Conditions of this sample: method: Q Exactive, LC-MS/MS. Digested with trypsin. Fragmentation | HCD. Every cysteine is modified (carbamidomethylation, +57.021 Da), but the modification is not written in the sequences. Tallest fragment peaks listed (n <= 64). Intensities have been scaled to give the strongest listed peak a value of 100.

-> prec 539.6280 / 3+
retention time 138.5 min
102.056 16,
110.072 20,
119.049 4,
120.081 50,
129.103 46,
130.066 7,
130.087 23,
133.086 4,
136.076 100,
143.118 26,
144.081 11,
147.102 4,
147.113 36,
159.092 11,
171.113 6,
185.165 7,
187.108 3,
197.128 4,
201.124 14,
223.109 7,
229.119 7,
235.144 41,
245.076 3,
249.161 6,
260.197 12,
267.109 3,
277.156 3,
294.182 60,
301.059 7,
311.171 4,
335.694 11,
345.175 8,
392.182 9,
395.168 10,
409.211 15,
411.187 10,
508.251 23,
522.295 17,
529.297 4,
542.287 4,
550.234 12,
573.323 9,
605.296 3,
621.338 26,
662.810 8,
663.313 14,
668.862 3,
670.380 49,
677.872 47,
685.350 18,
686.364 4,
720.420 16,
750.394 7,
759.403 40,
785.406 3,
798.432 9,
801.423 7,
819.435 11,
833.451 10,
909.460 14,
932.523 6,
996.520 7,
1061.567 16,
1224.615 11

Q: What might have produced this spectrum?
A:
- VYTRTPTLYLDFK (confidence 99%)

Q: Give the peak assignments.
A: 136.076 Imm-Y, 294.182 y2+, 120.081 Imm-F, 677.872 y11++, 129.103 y1-H2O+, 235.144 a2+, 759.403 y12++, 147.113 y1+, 621.338 b5+, 130.087 y1-NH3+, 685.350 y5+, 522.295 y4+, 409.211 y3+, 201.124 int. LD-CO, 819.435 b7+, 392.182 y3-NH3+, 798.432 y6+, 750.394 y12-H2O++, 229.119 int. LD, 801.423 b7-H2O+, 932.523 b8+, 311.171 b5++, 277.156 y2-NH3+, 668.862 y11-H2O++

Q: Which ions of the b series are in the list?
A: b5, b7 and b8.

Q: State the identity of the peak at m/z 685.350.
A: m/z 685.350 is due to y5+, that is, the last 5 residues (YLDFK), charge 1+.